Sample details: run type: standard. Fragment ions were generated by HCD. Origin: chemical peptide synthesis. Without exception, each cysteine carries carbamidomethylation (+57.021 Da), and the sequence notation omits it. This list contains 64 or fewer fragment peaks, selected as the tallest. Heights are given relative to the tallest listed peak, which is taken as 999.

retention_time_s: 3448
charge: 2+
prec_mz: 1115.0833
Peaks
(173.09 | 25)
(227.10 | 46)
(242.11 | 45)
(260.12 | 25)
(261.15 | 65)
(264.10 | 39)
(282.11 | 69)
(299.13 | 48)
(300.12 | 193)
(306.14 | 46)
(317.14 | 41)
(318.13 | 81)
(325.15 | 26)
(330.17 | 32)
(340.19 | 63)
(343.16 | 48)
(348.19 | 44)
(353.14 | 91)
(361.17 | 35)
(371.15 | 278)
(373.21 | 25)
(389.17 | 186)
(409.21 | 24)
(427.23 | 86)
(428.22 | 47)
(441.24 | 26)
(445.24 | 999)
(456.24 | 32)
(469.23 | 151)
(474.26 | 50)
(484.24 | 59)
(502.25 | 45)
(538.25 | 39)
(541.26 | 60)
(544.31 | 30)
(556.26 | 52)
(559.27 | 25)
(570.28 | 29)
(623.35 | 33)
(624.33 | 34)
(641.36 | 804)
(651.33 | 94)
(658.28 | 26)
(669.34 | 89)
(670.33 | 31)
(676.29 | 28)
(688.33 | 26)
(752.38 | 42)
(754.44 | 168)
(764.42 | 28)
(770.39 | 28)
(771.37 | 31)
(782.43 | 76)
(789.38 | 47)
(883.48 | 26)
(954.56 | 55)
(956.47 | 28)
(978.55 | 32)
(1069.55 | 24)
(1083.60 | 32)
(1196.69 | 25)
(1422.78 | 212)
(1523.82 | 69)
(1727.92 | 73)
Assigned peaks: int. TA at 173.09 | int. PE at 227.10 | int. STA-18 at 242.11 | int. STA at 260.12 | y2 at 261.15 | int. PSN at 299.13 | b3-18 at 300.12 | int. GFT at 306.14 | b3 at 318.13 | int. LES at 330.17 | int. PEL at 340.19 | y3 at 348.19 | a4 at 361.17 | b4-18 at 371.15 | int. STAI at 373.21 | b4 at 389.17 | y4-18 at 427.23 | int. TPEL at 441.24 | y4 at 445.24 | int. PELE at 469.23 | a5 at 474.26 | b5-18 at 484.24 | b5 at 502.25 | b6-18 at 541.26 | y5 at 544.31 | int. PELES at 556.26 | b6 at 559.27 | y6-18 at 623.35 | y6-17 at 624.33 | y6 at 641.36 | int. PELESI at 669.34 | b7-18 at 688.33 | y7 at 754.44 | b8-18 at 789.38 | y9 at 954.56 | y10 at 1083.60 | y11 at 1196.69 | y13 at 1422.78 | y14 at 1523.82 | y16 at 1727.92
Assignment: ESTAIGFTPELESIIPVPSNK (firm)
Error: -2.5 ppm
Intensity explained: 82%
Bonds covered: 15 of 20
Neutral mass: 2228.152 Da
Residues whose order the peaks leave open: E1-T3, P9-E10, S13-I14, N20-K21